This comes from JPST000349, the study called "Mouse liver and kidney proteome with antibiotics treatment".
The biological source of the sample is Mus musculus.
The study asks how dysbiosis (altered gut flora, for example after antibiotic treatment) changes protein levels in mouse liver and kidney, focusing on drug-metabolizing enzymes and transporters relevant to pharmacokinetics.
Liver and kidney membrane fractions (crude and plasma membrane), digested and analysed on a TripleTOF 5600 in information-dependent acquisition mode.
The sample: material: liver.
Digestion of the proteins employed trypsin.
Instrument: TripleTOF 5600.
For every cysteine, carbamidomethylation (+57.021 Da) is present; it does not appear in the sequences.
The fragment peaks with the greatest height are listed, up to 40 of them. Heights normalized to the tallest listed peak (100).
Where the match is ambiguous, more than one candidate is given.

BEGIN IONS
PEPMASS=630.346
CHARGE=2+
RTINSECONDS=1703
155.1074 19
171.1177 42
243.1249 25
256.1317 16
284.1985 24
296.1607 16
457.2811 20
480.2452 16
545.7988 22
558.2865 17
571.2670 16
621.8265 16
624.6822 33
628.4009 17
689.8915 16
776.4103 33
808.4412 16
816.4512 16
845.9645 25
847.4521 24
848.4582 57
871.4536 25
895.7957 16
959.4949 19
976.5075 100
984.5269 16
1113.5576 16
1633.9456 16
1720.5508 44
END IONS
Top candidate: GLLEAGKSDLEK (prob. 0.99)
Mods: none | Monoisotopic mass: 1258.6769 Da | Explained intensity: 37% | Cleavages seen: 6 of 11 | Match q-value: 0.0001 | Neutral mass: 1258.677 Da | Residues whose order the peaks leave open: G1-L3, G6-D9
Fragment matches: y7 = 776.4103, y8 = 847.4521, y9 = 976.5075, b3 = 284.1985, b9 = 871.4536, b10 = 984.5269, b11 = 1113.5576, y9-NH3²⁺ = 480.2452, parent-NH3²⁺ = 621.8265